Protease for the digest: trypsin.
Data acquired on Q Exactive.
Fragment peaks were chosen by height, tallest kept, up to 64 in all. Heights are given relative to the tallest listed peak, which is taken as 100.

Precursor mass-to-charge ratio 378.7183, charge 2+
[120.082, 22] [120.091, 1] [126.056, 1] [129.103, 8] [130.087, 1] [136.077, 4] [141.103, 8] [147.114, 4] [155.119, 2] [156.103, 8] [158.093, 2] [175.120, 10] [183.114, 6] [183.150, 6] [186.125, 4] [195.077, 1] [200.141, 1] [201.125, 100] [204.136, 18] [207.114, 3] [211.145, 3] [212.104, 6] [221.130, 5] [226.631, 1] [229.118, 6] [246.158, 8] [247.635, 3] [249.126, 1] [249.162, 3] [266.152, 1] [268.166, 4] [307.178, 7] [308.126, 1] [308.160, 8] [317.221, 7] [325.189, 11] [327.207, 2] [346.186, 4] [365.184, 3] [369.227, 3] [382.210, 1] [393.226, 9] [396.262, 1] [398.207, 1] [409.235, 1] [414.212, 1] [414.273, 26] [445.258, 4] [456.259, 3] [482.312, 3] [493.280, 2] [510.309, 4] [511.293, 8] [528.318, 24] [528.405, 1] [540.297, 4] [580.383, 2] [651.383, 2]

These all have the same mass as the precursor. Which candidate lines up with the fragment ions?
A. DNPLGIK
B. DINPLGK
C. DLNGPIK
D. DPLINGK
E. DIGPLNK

Answer: B
Matches (b and y ions) = 2 for A, 6 for B, 4 for C, 2 for D and 3 for E.

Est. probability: 99%
Peak annotations: 147.114 is y1, 204.136 is y2, 317.221 is y3, 414.273 is y4, 528.318 is y5, 229.118 is b2, 129.103 is y1-18, 130.087 is y1-17, 186.125 is y2-18, 396.262 is y4-18, 511.293 is y5-17, 201.125 is a2, 183.150 is int. PL-28, 211.145 is int. PL, 212.104 is int. NP, 268.166 is int. PLG, 325.189 is int. INP, 382.210 is int. NPLG